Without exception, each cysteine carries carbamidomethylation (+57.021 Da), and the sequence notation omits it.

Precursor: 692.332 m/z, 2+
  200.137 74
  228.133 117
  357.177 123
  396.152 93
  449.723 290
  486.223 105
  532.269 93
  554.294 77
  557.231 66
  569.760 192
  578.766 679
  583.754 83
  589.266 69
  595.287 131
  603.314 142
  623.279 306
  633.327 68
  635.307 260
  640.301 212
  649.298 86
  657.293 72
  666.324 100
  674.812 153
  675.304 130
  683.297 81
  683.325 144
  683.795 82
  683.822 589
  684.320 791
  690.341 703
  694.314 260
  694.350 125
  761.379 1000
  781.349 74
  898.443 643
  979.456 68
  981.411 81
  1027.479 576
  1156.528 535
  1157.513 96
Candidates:
#1 NIEEHASAEVER	secure
Molecular formula: C56H90N18O23 | Bond coverage: 8 of 11 | Neutral mass: 1382.649 Da
Labelled peaks:
- 200.137: a2
- 228.133: b2
- 357.177: b3
- 396.152: EEH internal
- 449.723: y8^2
- 486.223: b4
- 532.269: y4
- 569.760: y10-18^2
- 578.766: y10^2
- 595.287: a5
- 603.314: y5
- 623.279: b5
- 635.307: y11^2
- 666.324: a6
- 683.325: precursor-18^2
- 683.822: precursor-17^2
- 684.320: precursor-17^2 M+1
- 690.341: y6
- 694.314: b6
- 761.379: y7
- 781.349: b7
- 898.443: y8
- 1027.479: y9
- 1156.528: y10

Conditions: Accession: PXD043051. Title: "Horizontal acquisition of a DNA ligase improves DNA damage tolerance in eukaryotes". Sample: Adineta vaga. Cleavage enzyme: trypsin. The mass spectrometer was timsTOF Pro.